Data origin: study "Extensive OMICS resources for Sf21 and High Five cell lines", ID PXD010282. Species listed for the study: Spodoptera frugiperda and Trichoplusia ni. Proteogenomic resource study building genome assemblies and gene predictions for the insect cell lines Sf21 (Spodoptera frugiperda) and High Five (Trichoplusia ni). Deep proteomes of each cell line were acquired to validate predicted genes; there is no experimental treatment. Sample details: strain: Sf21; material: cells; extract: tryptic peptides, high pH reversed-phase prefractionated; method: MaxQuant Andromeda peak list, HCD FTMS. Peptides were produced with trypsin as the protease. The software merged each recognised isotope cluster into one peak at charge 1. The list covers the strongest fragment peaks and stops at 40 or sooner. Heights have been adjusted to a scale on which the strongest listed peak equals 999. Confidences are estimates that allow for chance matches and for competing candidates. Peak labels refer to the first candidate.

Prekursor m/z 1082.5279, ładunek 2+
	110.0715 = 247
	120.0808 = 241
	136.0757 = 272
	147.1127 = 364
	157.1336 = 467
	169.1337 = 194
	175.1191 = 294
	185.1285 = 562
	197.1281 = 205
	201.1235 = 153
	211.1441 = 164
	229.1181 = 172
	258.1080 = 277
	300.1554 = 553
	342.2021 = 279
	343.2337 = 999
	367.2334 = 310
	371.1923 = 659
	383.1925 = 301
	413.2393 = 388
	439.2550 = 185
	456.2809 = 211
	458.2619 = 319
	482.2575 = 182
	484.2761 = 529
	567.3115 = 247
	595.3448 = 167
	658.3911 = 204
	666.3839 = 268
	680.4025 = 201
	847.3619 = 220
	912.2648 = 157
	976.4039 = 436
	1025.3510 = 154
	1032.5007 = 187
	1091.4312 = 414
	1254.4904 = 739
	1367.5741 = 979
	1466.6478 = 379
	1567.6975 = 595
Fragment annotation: y1 +K (147.1127), y3 +PV (343.2337), y4 +D (458.2619), y7 +C(cam)ND (847.3619), y8 +E (976.4039), y9 +D (1091.4312), y10 +Y (1254.4904), y11 +L (1367.5741), y12 +V (1466.6478), y13 +T (1567.6975), b2 +AL (185.1285), b4 +LD (413.2393), b5 +A (484.2761), b7-H2O (680.4025), a2 (157.1336), a5 (456.2809), internal-PV-CO (169.1337), internal-PV (197.1281), internal-TV (201.1235), internal-LD (229.1181), internal-LDA (300.1554), internal-LLD (342.2021), immonium Y (136.0757)
Sequence: ALLDALTVLYDEC(cam)NDDPVK (0.98)
Chemical formula: C94H150N22O34S; Monoisotopic mass: 2163.0406 Da; Precursor error: +0.3 ppm; Explained intensity: 69%; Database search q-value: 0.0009; Observed mass: 2163.041 Da; Order taken from the database: A1-L2, L3-D4, C13-D15, P17-V18